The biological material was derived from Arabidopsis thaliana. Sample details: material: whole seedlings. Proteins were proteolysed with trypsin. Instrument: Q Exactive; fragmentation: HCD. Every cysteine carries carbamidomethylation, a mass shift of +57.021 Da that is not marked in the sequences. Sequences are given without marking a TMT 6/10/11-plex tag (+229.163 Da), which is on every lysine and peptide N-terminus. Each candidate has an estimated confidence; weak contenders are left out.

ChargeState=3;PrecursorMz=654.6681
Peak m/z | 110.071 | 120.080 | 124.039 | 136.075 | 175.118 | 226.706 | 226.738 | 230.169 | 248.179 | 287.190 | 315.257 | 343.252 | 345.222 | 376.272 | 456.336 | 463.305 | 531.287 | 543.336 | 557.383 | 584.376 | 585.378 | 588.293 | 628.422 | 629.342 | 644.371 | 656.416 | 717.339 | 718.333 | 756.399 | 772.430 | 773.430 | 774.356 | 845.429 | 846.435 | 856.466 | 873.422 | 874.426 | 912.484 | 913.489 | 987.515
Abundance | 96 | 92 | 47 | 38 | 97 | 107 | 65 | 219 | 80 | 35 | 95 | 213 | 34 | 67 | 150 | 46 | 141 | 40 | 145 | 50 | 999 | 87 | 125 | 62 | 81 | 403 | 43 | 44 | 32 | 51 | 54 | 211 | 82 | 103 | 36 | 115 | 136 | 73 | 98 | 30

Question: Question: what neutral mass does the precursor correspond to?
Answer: Using (m/z − 1.00728) × 3, the mass is 1960.982 Da.

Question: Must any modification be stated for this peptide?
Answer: Yes - oxidation on M9.

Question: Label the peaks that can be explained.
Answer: 175.12 is y1+ | 345.22 is y3+ | 531.29 is y5+ | 644.37 is y6+ | 772.43 is y7+ | 287.19 is b1+ | 588.29 is b3+ | 717.34 is b4+ | 774.36 is b5+ | 873.42 is b6+ | 912.48 is y9-CH4SO+ | 845.43 is a6+ | 230.17 is intact tag

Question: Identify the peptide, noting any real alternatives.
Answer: GWDEGVIGM(ox)QIGEVAR (confidence 99%)

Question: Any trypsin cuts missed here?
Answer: None were missed.

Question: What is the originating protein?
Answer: Peptidyl-prolyl cis-trans isomerase FKBP12 (FKBP12, Q8LGG0), residues 62 to 77.

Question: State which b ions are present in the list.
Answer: b1, b3, b4, b5 and b6.